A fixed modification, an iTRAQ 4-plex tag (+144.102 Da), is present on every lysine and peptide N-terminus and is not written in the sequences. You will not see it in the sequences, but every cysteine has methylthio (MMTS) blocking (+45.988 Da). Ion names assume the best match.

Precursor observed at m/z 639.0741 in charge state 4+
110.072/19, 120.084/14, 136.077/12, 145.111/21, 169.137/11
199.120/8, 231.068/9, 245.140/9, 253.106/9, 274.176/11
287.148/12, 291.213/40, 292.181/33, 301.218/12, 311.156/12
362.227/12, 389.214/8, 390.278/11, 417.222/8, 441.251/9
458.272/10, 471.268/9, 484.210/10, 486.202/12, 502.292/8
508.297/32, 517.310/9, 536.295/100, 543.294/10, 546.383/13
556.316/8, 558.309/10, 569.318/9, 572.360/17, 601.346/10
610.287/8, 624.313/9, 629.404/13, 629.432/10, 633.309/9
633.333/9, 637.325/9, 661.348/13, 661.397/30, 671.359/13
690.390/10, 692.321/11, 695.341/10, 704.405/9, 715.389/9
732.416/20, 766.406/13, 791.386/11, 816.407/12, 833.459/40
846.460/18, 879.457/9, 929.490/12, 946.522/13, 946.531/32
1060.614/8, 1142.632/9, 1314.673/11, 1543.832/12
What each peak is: 120.084 imm(F) | 291.213 y1 | 292.181 b1 | 390.278 y2 | 441.251 internal PFPV | 508.297 a3 | 536.295 b3 | 546.383 y3 | 661.348 y10^2+ | 732.416 b5 | 833.459 y6 | 846.460 b6 | 946.531 y7
Ranked matches:
1) FPFPVNVDDGDM(ox)LIGDDRVK (0.99)
PTMs: oxidation on M12
Formula: C108[13C]6H177N27[15N]2O35S
Calculated monoisotopic mass: 2552.2825 Da
Precursor error: -5.9 ppm
Explained intensity: 40%
Cleavages seen: 10 of 19
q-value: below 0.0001
Protein's organism: Acidithiobacillus ferrooxidans
Residues whose order the peaks leave open: P2-F3, P4-V5, V7-G10, D11-L13, G15-D17

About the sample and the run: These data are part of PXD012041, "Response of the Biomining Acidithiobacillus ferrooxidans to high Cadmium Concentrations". The sample material stems from Acidithiobacillus ferrooxidans ATCC 53993. The sample: strain: ATCC 53993; material: cells; itraq mix: control (114), adapted to 100 mM CdSO4 (115), 60 min shock in 75 mM CdSO4 (116). Digestion: trypsin. Instrument of acquisition: TripleTOF 5600.